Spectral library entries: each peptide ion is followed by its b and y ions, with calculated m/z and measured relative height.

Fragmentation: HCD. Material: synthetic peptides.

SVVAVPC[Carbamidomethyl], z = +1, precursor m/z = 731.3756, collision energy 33
179.048 11 y1+
187.108 9 b2+
276.101 100 y2+
286.176 42 b3+
357.213 57 b4+
375.170 4 y3+
456.282 3 b5+

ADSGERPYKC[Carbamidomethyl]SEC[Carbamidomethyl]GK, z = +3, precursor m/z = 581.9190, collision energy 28
187.071 31 b2+
274.103 6 b3+
364.165 6 y3+
370.639 6 y6++
580.240 8 y5+
582.759 8 b10++
616.269 3 b6+
642.795 8 y10++
707.316 6 y11++
735.827 25 y12++
740.270 17 y6+
779.343 100 y13++
836.856 42 y14++
876.385 6 b8+
1004.480 6 b9+

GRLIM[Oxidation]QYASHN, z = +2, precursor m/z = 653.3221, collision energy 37
214.130 15 b2+
270.120 100 y2+
357.152 34 y3+
428.189 12 y4+
439.731 11 b7++
440.298 20 b4+
587.333 14 b5+
715.392 28 b6+
878.455 11 b7+
949.492 25 b8+
1036.524 53 b9+

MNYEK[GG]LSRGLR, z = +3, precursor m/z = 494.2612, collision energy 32
175.119 6 y1+
246.091 12 b2+
294.682 3 y5++
345.224 3 y3+
351.224 4 y6++
409.154 1 b3+
472.293 16 y7++
536.815 26 y8++
618.346 95 y9++
675.368 100 y10++

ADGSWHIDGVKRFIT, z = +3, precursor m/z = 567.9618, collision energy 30
120.066 28 y1+
187.071 37 b2+
233.150 6 y2+
244.093 8 b3+
331.125 3 b4+
332.711 3 y5++
382.245 2 y6++
410.756 34 y7++
468.269 6 y8++
524.811 13 y9++
536.319 7 y4+
593.341 62 y10++
654.263 3 b6+
664.414 12 y5+
686.380 32 y11++
729.896 20 y12++
758.407 100 y13++
815.920 61 y14++
820.504 11 y7+
882.374 5 b8+
935.531 21 y8+
1048.615 13 y9+
1185.674 2 y10+

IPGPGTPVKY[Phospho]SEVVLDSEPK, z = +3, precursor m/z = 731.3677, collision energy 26
147.113 5 y1+
211.144 18 b2+
244.166 66 y2+
268.166 7 b3+
394.213 4 y7++
460.240 38 y4+
523.287 14 b6+
545.770 12 b10++
575.267 52 y5+
589.286 18 b11++
653.808 55 b12++
688.351 100 y6+
703.342 66 b13++
719.409 27 b8+
737.347 12 y12++
752.876 40 b14++
787.420 95 y7+
809.418 13 b15++
835.408 26 y14++
847.504 6 b9+
866.932 33 b16++
886.488 64 y8+
910.448 18 b17++
914.442 4 y16++
962.969 19 y17++
974.969 12 b18++
991.480 81 y18++
1015.531 19 y9+
1040.006 38 y19++
1102.563 15 y10+
1345.592 10 y11+

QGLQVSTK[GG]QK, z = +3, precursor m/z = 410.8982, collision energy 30
147.113 20 y1+
186.087 14 b2+
275.171 36 y2+
299.171 81 b3+
309.682 5 y4++
353.198 9 y5++
427.230 61 b4+
517.309 68 y3+
526.298 13 b5+
618.357 88 y4+
705.389 100 y5+
804.457 13 y6+

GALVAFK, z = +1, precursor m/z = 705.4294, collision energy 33
129.066 1 b2+
147.113 28 y1+
242.150 100 b3+
294.181 62 y2+
341.218 49 b4+
365.218 87 y3+
412.255 41 b5+
464.287 34 y4+
559.324 9 b6+
577.371 10 y5+

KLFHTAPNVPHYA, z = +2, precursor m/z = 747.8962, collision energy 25
253.118 7 y2+
389.255 7 b3+
390.177 16 y3+
487.230 100 y4+
504.785 10 b9++
526.314 19 b4+
553.311 15 b10++
586.298 5 y5+
621.841 98 b11++
627.307 17 y11++
683.849 9 y12++
698.398 26 b6+
703.372 77 b12++
797.394 35 y7+
868.431 19 y8+
909.494 7 b8+
969.479 20 y9+
1008.562 83 b9+
1105.615 4 b10+
1106.538 12 y10+
1253.606 6 y11+

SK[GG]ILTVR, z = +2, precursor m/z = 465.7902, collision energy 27
175.119 9 y1+
274.187 5 y2+
330.177 22 b2+
375.235 25 y3+
422.274 11 y6++
443.261 18 b3+
488.319 46 y4+
556.345 7 b4+
601.403 100 y5+
657.393 2 b5+

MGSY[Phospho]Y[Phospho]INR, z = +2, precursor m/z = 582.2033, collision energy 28
175.119 37 y1+
189.069 20 b2+
276.101 7 b3+
289.162 17 y2+
402.246 5 y3+
444.656 10 y5++
488.172 88 y6++
516.683 90 y7++
645.276 31 y4+
888.305 33 y5+
975.337 27 y6+
1032.359 100 y7+

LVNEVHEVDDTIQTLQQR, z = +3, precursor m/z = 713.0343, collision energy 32
175.119 12 y1+
213.160 15 b2+
272.664 2 y4++
303.178 15 y2+
327.203 4 b3+
387.217 2 y6++
431.236 30 y3+
456.245 5 b4+
518.259 1 b9++
544.320 31 y4+
555.314 3 b5+
575.772 4 b10++
626.296 8 b11++
645.368 70 y5+
692.373 8 b6+
773.426 100 y6+
791.895 4 y13++
797.391 1 b14++
821.415 15 b7+
886.510 11 y7+
920.484 12 b8+
962.972 5 y16++
987.558 3 y8+
1035.510 6 b9+
1102.585 2 y9+
1150.537 13 b10+
1217.612 3 y10+
1251.585 18 b11+
1316.680 3 y11+
1364.669 4 b12+
1445.723 2 y12+

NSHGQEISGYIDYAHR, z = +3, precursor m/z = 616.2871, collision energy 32
175.119 15 y1+
273.643 7 y4++
312.178 9 y2+
327.136 5 b6++
331.156 7 y5++
339.141 6 b3+
383.215 18 y3+
387.698 12 y6++
396.163 3 b4+
427.194 3 b8++
455.704 4 b9++
469.230 4 y7++
497.741 5 y8++
524.221 11 b5+
537.236 1 b10++
541.257 5 y9++
546.278 53 y4+
597.799 2 y10++
653.264 42 b6+
661.305 100 y5+
662.320 31 y11++
754.860 2 y13++
766.348 18 b7+
774.389 46 y6+
823.390 2 y14++
853.380 5 b8+
910.401 25 b9+
937.453 9 y7+
994.474 20 y8+
1073.465 17 b10+
1081.506 28 y9+
1194.590 1 y10+
1301.576 2 b12+